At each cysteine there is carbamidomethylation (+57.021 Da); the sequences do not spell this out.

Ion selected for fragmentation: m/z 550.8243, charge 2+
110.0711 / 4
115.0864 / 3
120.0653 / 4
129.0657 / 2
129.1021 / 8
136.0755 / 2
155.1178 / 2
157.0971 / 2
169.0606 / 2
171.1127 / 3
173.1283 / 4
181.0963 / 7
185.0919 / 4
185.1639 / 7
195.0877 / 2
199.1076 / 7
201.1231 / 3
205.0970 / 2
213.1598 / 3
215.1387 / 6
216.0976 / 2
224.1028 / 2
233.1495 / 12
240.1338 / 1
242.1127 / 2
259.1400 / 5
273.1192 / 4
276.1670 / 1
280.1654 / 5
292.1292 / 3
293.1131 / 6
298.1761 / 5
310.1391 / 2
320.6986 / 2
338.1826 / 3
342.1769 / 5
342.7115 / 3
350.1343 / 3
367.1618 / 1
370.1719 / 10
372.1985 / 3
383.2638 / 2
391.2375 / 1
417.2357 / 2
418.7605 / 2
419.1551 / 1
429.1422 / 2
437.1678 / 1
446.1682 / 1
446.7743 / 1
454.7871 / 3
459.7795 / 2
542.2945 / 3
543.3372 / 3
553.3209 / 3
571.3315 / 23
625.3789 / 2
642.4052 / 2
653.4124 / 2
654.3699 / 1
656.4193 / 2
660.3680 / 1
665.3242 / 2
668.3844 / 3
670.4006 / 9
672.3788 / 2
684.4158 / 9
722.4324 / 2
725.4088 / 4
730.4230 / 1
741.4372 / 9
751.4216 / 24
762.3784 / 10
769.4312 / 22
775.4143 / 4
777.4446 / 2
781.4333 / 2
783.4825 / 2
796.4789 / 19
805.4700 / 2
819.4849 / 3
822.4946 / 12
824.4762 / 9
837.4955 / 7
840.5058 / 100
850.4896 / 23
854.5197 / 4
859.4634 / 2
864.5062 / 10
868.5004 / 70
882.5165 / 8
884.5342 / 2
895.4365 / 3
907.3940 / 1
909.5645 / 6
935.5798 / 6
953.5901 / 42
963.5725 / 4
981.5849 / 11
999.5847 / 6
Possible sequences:
1. TNRKAPTVIT, probability 99%
Mods: none | Chemical formula: C47H85N15O15 | Monoisotopic mass: 1099.6350 Da | Precursor mass error: -0.8 ppm | Matched intensity: 56% | Cleavages seen: 8 of 9 | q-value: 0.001 | Source protein: phosphoglucomutase (alpha-D-glucose-1,6-bisphosphate-dependent) (pgm-1, Q21742) | Location: 559-568 | Neutral mass: 1099.634 Da | Order taken from the database: K4-A5
Peaks accounted for: 120.0653 = y1, 215.1387 = y2-H2O, 216.0976 = b2, 233.1495 = y2, 280.1654 = int(PTV-H2O), 298.1761 = int(PTV), 372.1985 = b3, 543.3372 = a5, 553.3209 = b5-H2O, 571.3315 = b5, 668.3844 = b6, 741.4372 = a7, 751.4216 = b7-H2O, 769.4312 = b7, 840.5058 = a8, 850.4896 = b8-H2O, 868.5004 = b8, 953.5901 = a9, 963.5725 = b9-H2O, 981.5849 = b9, 999.5847 = y9

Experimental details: The sample derives from Caenorhabditis elegans. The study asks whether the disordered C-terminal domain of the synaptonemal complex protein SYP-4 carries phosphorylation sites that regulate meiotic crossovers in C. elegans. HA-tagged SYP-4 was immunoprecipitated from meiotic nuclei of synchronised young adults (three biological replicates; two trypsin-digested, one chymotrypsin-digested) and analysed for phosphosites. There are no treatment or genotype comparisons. Recorded for this sample: strain: syp-4::ha(ie29); gfp::cosa-1(meIs8); genotype: HA-tagged SYP-4, GFP-tagged COSA-1; material: meiotic nuclei from germline; time: young adult (48 hours after L1); medium: peptone-enriched nematode growth medium with E. coli OP50; treatment: bait: anti-HA antibody (SYP-4::HA); extract: anti-HA immunoprecipitation, in-gel digestion. The sample was digested using chymotrypsin.